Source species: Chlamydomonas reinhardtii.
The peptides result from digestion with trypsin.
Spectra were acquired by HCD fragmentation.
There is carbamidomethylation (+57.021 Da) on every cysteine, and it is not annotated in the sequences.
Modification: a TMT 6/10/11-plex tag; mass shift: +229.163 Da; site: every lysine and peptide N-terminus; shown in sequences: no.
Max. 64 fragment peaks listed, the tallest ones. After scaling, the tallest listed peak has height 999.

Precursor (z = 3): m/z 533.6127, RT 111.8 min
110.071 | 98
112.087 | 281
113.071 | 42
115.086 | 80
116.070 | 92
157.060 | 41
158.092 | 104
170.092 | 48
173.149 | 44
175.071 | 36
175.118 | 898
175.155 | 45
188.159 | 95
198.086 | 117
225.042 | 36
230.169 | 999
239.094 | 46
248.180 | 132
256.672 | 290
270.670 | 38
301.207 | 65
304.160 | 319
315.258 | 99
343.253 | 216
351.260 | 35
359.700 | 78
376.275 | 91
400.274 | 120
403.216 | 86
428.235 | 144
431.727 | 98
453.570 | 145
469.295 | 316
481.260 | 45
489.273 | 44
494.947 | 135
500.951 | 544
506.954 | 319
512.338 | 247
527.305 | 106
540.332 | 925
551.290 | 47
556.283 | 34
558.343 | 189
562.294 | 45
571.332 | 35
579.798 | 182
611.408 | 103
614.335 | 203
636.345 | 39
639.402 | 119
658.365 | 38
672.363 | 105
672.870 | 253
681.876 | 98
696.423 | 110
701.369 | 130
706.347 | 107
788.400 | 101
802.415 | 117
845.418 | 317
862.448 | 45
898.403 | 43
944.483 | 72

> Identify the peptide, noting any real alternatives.
1. LGS[+79.9663]AVGSSSVNRR (very high, 99%)

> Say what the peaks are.
ion	m/z
intact tag	230.169
b4-H3PO4	540.332
y1	175.118
parent-H3PO4+++	500.951
y8-NH3	845.418
b3-H3PO4	469.295
R-NH3 immonium	112.087
b1	343.253
y5-NH3	614.335
y12-H3PO4++	579.798
y3-NH3	428.235
y6-NH3	701.369
b2	400.274
b5-H3PO4	639.402
b6-H3PO4	696.423
y4-NH3	527.305
y1-NH3	158.092
y7-NH3	788.400
a1	315.258
y8++	431.727
y7++	403.216
y6++	359.700
y9-NH3	944.483
y11-H3PO4++	551.290
y9++	481.260
y8	862.448
int(SS-H2O)	157.060
int(SS)	175.071

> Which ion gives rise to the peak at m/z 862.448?
The peak at m/z 862.448 is y8: the last 8 residues (GSSSVNRR), charge 1+.